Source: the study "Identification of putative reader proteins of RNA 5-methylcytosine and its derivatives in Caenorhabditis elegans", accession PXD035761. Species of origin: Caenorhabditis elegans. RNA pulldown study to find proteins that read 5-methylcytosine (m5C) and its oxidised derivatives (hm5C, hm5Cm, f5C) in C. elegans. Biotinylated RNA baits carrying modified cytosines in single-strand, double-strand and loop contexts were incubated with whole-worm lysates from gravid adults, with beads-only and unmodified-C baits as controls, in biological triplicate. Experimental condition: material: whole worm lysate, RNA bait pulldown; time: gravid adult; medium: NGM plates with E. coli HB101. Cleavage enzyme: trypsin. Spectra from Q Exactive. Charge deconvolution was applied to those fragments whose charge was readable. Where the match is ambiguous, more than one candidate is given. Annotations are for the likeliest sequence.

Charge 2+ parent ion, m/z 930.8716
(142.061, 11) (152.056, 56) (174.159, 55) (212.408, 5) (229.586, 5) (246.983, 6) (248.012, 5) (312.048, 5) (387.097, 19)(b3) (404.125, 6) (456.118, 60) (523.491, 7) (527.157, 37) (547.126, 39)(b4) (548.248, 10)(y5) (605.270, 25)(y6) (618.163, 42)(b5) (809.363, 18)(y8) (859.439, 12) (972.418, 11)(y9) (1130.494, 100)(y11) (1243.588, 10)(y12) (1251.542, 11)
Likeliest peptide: C(cam)DQ(-nh3)C(cam)AIGTYGFGPSGC(cam)K
Estimated probability: 75%
Runners-up: n/a